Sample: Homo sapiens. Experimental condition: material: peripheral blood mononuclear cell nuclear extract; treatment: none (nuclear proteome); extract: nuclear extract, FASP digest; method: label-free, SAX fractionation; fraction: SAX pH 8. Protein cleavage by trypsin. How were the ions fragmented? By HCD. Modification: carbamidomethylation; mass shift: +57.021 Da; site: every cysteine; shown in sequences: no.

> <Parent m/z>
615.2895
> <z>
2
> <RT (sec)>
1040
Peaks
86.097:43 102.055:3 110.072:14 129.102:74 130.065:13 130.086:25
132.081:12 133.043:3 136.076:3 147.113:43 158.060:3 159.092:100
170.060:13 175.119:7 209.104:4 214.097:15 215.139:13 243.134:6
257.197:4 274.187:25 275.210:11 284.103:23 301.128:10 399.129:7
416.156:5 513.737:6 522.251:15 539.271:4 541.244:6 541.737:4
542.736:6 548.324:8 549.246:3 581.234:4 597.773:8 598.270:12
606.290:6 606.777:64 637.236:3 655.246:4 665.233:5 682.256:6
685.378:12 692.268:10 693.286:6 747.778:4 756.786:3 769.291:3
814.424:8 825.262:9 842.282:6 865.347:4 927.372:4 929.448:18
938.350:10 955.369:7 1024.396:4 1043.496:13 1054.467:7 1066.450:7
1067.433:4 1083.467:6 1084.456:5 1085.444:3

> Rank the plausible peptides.
WNDEHCLKK
Posterior probability: 99%
Alternative assignments: nothing close

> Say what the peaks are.
L/I immonium 86.097; E immonium 102.055; H immonium 110.072; y(1)-H2O+ 129.102; y(1)-NH3+ 130.086; C(cam) immonium 133.043; y(1)+ 147.113; W immonium 159.092; y(2)-H2O+ 257.197; y(2)+ 275.210; b(2)-NH3+ 284.103; b(2)+ 301.128; b(3)-NH3+ 399.129; b(3)+ 416.156; y(8)-NH3++ 513.737; y(8)++ 522.251; int(HCLK) 539.271; y(4)+ 548.324; prec-H2O++ 606.290; prec-NH3++ 606.777; b(5)-NH3+ 665.233; b(5)+ 682.256; y(5)+ 685.378; y(6)+ 814.424; b(6)-NH3+ 825.262; b(6)+ 842.282; a(7)+ 927.372; y(7)+ 929.448; b(7)-NH3+ 938.350; b(7)+ 955.369; y(8)+ 1043.496; b(8)-NH3+ 1066.450; b(8)+ 1083.467

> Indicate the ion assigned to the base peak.
At m/z 159.092 the ion is W immonium, which denotes the immonium ion of tryptophan.

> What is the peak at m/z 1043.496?
The ion observed at m/z 1043.496 is y(8)+. It represents the last 8 residues (NDEHCLKK), charge 1+.